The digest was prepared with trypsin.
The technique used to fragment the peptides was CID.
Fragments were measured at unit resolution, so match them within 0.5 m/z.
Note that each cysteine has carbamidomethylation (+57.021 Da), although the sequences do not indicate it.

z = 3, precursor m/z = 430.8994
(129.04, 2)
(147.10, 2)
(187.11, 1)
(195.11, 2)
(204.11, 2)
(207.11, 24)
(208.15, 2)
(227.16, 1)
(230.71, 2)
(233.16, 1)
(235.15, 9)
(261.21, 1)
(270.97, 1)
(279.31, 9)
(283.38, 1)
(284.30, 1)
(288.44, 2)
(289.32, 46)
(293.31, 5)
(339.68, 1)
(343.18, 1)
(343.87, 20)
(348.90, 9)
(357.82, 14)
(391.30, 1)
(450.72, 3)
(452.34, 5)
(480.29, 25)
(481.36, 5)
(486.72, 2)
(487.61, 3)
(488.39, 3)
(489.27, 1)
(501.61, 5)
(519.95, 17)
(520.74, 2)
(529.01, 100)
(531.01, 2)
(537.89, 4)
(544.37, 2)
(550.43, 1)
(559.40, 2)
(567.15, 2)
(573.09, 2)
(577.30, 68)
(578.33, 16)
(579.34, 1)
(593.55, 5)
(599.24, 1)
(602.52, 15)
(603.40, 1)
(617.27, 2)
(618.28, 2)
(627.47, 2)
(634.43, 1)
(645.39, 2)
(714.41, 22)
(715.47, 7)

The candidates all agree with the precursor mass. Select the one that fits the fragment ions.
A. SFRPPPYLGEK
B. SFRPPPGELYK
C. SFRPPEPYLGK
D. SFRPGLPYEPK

Answer: C

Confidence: confident, 99%
Annotated peaks: y9 2+ (529.01), y5 (577.30), y5 2+ (289.32), y4 (480.29), a2 (207.11), b6 (714.41), y9-H2O 2+ (519.95), y5 M+1 (578.33), y10 2+ (602.52), b6 2+ (357.82), b2 (235.15), b6-H2O 2+ (348.90), b6 M+1 (715.47), y10-H2O 2+ (593.55), b5 2+ (293.31), y4 M+1 (481.36), b4 (488.39), y8 2+ (450.72), b10 2+ (573.09), b4 M+1 (489.27)